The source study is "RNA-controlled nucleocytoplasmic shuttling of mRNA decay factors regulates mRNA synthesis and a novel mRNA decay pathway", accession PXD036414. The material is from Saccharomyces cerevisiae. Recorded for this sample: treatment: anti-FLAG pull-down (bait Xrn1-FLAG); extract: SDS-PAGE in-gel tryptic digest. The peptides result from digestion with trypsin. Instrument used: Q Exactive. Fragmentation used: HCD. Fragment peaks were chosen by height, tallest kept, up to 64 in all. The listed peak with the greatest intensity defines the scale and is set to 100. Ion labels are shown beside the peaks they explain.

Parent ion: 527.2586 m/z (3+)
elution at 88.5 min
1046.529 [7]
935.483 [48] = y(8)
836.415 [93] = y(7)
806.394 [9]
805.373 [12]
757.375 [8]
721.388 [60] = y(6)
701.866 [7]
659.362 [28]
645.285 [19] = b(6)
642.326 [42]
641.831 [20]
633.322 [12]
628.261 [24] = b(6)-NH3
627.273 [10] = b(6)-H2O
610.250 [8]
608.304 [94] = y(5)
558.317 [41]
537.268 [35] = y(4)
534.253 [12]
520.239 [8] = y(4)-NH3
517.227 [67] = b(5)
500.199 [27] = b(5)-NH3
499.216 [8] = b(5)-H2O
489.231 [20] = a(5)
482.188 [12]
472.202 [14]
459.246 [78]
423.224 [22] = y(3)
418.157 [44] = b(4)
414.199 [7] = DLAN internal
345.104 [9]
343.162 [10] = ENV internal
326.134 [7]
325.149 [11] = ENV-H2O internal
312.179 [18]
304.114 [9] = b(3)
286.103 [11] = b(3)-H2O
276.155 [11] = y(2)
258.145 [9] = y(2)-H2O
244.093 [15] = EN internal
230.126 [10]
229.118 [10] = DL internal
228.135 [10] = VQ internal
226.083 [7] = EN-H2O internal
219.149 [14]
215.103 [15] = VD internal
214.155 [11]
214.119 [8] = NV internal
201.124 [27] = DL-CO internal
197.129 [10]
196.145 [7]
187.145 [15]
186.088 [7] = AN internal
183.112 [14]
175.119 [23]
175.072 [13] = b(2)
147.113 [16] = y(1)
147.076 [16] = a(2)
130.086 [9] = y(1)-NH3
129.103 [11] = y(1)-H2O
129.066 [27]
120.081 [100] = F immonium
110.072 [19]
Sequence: SSENVQVDLANFEK
Estimated probability: 99%
Modifications: none
Chemical formula: C67H106N18O26
Explained intensity: 65%
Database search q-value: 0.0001
Source protein: 5'-3' exoribonuclease 1 (XRN1, P22147)
Residues: 1329-1342
Taxon: Saccharomyces cerevisiae
Neutral mass: 1578.754 Da